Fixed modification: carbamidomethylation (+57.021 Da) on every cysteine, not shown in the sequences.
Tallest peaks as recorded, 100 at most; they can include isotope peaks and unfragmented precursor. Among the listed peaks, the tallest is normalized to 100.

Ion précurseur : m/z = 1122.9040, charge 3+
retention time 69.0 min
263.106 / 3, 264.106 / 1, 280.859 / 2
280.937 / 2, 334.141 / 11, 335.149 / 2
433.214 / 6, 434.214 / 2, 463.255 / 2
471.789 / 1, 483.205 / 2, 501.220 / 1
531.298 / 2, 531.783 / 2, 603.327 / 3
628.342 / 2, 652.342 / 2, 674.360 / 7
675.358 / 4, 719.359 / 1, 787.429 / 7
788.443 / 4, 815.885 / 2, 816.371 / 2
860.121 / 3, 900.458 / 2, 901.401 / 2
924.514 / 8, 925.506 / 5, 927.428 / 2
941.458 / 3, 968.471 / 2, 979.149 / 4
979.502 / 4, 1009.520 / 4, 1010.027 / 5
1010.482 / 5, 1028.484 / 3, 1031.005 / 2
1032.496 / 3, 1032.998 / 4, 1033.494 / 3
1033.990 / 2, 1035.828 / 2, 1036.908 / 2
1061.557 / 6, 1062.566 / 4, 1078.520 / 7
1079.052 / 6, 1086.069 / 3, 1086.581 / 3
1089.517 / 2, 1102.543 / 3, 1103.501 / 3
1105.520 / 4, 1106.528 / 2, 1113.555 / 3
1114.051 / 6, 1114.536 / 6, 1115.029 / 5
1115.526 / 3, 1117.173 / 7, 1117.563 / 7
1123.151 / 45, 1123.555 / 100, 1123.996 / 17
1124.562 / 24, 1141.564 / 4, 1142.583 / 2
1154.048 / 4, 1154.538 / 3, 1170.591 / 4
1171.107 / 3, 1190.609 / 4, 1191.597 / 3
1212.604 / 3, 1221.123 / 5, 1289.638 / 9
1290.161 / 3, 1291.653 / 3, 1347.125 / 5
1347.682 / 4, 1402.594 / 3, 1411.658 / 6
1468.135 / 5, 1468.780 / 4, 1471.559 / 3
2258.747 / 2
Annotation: b2 (263.106) | b3 (334.141) | b4 (433.214) | b4 iso1 (434.214) | y9++ (531.298) | y5 (603.327) | y11++ (652.342) | y6 (674.360) | y6 iso1 (675.358) | y7 (787.429) | y15-H2O++ (900.458) | y8 (924.514) | b8 (927.428) | y17++ (1009.520) | y17++ iso1 (1010.027) | b9-H2O (1010.482) | b9 (1028.484) | b18++ (1032.496) | b18++ iso1 (1032.998) | b18++ iso2 (1033.494) | b18++ iso3 (1033.990) | y9 (1061.557) | y9 iso1 (1062.566) | y19++ (1113.555) | y19++ iso1 (1114.051) | b10 (1141.564) | y10 (1190.609) | b11 (1212.604) | b23++ (1347.125)
Hits:
1) DFAVLEDHTLAHSLQEQEIEHHLASNVQR: high
Elemental formula: C145H224N44O49 | Precursor mass error: +15.2 ppm | Bonds covered: 15 of 28 | Source protein: Coiled-coil domain-containing protein 50 (CCDC50, Q8IVM0) | Position in protein: 20-48 | Protein's organism: Homo sapiens | Observed mass: 3365.690 Da

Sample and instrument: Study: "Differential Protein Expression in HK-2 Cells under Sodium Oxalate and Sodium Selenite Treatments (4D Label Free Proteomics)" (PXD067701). Taxonomy: Homo sapiens. Recorded for this sample: strain: HK-2; material: cells. The sample was digested using trypsin. How were the spectra acquired? On Q Exactive, using HCD.